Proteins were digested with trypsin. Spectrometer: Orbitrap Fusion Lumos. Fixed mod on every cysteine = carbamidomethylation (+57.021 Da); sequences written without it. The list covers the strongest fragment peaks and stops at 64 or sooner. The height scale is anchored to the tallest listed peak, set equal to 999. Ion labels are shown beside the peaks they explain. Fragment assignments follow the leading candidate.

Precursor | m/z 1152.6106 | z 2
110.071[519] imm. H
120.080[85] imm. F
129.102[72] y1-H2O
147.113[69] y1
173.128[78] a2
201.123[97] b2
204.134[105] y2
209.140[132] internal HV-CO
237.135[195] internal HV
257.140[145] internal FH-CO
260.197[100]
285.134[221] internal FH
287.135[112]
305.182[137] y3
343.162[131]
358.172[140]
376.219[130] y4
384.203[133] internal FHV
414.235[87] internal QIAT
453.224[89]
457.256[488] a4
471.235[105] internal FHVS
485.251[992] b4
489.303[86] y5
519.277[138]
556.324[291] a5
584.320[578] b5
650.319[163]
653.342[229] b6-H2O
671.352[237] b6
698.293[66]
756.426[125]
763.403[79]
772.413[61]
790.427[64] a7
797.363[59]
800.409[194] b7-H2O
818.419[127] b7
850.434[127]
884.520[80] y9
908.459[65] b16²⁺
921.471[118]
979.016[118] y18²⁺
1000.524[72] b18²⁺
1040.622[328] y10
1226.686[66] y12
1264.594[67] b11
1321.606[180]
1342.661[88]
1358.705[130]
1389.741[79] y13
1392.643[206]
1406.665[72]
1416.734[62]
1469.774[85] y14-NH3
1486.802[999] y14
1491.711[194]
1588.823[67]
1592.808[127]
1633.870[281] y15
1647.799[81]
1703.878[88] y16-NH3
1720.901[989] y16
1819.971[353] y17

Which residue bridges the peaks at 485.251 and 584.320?
A gap of 99.069 fits valine (V), residue mass 99.068.

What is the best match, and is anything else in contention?
SLFHVSFPYADRPVAQIATGK
Estimated confidence: 99%
Not ruled out: n/a

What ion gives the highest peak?
What appears at m/z 1486.802 is y14, namely the last 14 residues (PYADRPVAQIATGK), charge 1+.